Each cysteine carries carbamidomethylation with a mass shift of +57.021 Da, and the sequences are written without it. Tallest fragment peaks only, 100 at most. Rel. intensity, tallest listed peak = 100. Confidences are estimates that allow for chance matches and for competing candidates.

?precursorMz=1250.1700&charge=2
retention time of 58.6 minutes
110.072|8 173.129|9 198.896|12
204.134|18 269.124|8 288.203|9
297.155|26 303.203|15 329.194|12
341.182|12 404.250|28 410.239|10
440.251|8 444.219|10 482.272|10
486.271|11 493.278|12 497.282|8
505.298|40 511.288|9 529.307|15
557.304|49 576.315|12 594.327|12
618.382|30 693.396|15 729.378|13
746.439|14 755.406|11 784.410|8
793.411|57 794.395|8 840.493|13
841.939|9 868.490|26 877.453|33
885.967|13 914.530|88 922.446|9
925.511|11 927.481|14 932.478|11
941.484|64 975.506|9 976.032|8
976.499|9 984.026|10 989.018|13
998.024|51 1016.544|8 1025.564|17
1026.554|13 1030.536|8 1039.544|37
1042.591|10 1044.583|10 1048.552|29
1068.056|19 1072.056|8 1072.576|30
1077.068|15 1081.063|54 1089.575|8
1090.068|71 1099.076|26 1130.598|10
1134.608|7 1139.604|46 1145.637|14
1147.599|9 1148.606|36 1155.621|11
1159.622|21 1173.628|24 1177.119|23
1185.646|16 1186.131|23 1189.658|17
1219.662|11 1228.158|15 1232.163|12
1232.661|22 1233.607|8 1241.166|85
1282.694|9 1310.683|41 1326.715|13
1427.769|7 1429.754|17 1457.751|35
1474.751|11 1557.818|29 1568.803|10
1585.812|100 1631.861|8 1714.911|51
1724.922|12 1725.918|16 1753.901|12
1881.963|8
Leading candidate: ERASLPTLGFTHFQPAQLTTVGK
Match probability: 99%
Competing matches: n/a
Formula: C113H179N31O33
Calculated mass: 2498.3282 Da
Mass error: -1.1 ppm
Taxon: Homo sapiens
Observed mass: 2498.325 Da
Peak identities:
y2	204.134
y3	303.203
y4	404.250
y5	505.298
y6	618.382
y7	746.439
y9	914.530
y10	1042.591
y11	1189.658
y12	1326.715
y13	1427.769
y15	1631.861
y22(2+)	1185.646
b4	444.219
b5	557.304
b7	755.406
b8	868.490
b9	925.511
b10	1072.576
b11	1173.628
b12	1310.683
b13	1457.751
b13(2+)	729.378
b14	1585.812
b14(2+)	793.411
b15(2+)	841.939
b16	1753.901
b16(2+)	877.453
b17	1881.963
b17(2+)	941.484
b18(2+)	998.024
b19(2+)	1048.552
b20(2+)	1099.076
b21(2+)	1148.606
b22(2+)	1177.119
y10-NH3	1025.564
y14-NH3	1557.818
b2-NH3	269.124
b11-H2O	1155.621
b14-H2O(2+)	784.410
b17-H2O(2+)	932.478
b18-H2O(2+)	989.018
b19-H2O(2+)	1039.544
b20-H2O(2+)	1090.068
b21-H2O(2+)	1139.604
a3	329.194
a5	529.307
a8	840.493
a10	1044.583
a11	1145.637
a12	1282.694
a13	1429.754
precursor-H2O(2+)	1241.166
internal QPA	297.155
internal PAQL	410.239
internal PAQLT	511.288
immonium H	110.072

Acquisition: Organism: Homo sapiens. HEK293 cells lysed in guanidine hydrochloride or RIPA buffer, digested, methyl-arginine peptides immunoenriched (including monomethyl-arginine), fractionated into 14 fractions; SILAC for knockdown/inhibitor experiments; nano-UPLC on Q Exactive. Sample conditions: strain: HEK293; material: cells; extract: total proteome; method: SILAC labelling; fraction: 12. The protein sample was treated with trypsin for digestion. These are HCD spectra.